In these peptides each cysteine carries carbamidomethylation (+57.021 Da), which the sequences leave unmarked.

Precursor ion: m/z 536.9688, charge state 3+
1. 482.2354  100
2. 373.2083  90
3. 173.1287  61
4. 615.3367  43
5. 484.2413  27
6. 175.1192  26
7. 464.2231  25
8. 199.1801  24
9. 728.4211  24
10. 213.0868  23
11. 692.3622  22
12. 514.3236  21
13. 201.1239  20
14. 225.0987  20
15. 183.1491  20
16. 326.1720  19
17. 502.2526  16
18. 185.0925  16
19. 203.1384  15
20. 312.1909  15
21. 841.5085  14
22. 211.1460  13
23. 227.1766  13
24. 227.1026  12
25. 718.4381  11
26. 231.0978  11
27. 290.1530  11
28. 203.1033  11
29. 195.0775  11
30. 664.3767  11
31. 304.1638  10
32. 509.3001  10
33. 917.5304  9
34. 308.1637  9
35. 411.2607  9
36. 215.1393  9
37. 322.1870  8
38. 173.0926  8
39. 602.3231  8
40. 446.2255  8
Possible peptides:
* HSISGPISTSKPLTAL (85%)
PTMs: none
Formula: C71H121N19O23
Calculated mass: 1607.8883 Da
Error: -2.3 ppm
Matched intensity: 33%
Bond coverage: 7 of 15
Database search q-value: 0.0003
Measured neutral mass: 1607.885 Da
Specificity: one end was not made by the enzyme
Stretches of unproven order: H1-S2, I3-G5, S8-S10, P12-T14, A15-L16
What each peak is: {"y2": 203.14, "y5": 514.32, "y9": 917.53, "b2": 225.10, "b5": 482.24, "b6²⁺": 290.15, "b7": 692.36, "b10²⁺": 484.24, "b5-H2O": 464.22, "a7": 664.38, "PLT internal": 312.19}

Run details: Origin (species): Homo sapiens. Sample details: strain: HEK293T; material: cells; genotype: overexpression of GFP-USF2; treatment: GFP-Trap pull-down (bait GFP-USF2); extract: GFP-Trap eluate. The proteins had been digested by trypsin. Note that the data were acquired on Orbitrap Exploris 240 with HCD fragmentation.